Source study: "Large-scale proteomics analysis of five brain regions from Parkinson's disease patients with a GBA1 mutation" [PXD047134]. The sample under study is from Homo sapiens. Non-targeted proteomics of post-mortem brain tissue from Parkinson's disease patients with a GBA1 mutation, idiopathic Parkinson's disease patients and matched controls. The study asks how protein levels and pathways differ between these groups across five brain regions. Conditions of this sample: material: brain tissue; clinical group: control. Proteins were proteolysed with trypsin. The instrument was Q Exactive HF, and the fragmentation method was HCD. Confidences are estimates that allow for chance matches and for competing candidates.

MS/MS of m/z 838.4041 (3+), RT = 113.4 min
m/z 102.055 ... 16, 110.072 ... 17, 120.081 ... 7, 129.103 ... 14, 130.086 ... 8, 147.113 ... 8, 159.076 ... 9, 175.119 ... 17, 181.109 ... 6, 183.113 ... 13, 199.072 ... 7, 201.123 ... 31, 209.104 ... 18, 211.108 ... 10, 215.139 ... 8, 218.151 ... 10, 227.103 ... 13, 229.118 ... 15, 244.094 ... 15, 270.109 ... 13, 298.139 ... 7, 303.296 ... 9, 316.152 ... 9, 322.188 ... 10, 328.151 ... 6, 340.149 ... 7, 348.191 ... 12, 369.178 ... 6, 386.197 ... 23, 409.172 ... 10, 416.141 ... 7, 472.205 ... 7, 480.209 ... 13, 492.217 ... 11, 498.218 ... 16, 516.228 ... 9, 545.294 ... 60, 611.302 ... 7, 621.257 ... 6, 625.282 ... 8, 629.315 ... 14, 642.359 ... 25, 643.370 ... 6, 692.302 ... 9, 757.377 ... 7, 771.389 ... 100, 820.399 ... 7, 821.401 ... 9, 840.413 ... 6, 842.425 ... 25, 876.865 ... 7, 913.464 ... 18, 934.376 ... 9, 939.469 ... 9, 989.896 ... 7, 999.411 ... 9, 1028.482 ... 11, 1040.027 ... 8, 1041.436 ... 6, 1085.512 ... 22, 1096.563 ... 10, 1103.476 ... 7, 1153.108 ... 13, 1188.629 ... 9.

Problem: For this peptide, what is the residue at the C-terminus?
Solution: Lysine, written K.

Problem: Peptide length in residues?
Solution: 24 residues.

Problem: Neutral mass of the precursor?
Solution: 2512.190 Da, obtained as 3 × (m/z − 1.00728).

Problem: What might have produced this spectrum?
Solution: EVESALQTVDLNEGDAAPEPTEAK
ID confidence: 99%

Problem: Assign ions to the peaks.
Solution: a_1 = 102.055, y_1-H2O = 129.103, y_1-NH3 = 130.086, y_1 = 147.113, int(SA) = 159.076, a_2 = 201.123, b_2-H2O = 211.108, y_2 = 218.151, int(PE) = 227.103, b_2 = 229.118, int(NE) = 244.094, int(APE) = 298.139, int(VES) = 316.152, int(EPT) = 328.151, b_3-H2O = 340.149, int(AAPE) = 369.178, y_7 2+ = 386.197, int(NEGD) = 416.141, int(DLNE) = 472.205, b_5-H2O = 498.218, b_5 = 516.228, y_5 = 545.294, b_6-H2O = 611.302, int(PEPTEA) = 625.282, b_6 = 629.315, b_7 = 757.377, y_7 = 771.389, b_8-H2O = 840.413, y_8 = 842.425, y_9 = 913.464, b_9-H2O = 939.469, y_10 = 1028.482, y_11 = 1085.512

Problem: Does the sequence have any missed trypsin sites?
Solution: None were missed.